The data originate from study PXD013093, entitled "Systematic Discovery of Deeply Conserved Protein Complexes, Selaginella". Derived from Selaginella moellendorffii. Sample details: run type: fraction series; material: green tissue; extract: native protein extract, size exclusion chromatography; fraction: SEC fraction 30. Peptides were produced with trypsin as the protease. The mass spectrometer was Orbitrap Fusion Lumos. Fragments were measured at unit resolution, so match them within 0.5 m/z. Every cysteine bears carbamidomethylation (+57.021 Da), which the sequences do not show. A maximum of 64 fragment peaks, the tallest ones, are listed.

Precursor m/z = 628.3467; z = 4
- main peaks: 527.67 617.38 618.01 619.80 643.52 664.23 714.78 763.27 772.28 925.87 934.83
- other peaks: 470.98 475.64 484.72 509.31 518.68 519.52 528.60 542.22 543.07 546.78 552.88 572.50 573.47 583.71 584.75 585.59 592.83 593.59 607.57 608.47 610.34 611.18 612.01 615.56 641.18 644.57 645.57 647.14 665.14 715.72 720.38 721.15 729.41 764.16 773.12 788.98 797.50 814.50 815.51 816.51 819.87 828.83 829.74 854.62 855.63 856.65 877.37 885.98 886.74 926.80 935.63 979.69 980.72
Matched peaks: y(9)++ at 527.67, y(12)++ +ASD at 664.23, y(13)++ +T at 714.78, y(14)++ +D at 772.28, y(15)++ +L at 828.83, y(17)++ +PD at 934.83, y(18)+++ +A at 647.14, b(6) at 572.50, b(7) +A at 643.52, b(9) +PD at 855.63, b(12)++ +LDT at 592.83, y(14)-H2O++ at 763.27, b(15)-H2O++ at 720.38, b(6) M+1 at 573.47, b(7) M+1 at 644.57, b(9) M+1 at 856.65
Peptide: KVATTAAPDLDTASDPPLNIFKPK
Probability correct: 0.90
Elemental formula: C113H184N28O36
Precursor mass error: +5.9 ppm
Matched intensity: 49%
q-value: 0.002
Protein: Ferredoxin--NADP reductase, chloroplastic (SELMODRAFT_134886, D8T9G6)
Residues: 35-58
Protein's organism: Selaginella moellendorffii
Precursor neutral mass: 2509.358 Da
Cleavage: one end was not made by the enzyme
Stretches of unproven order: K1-A6, P8-D9, A13-D15, P16-K24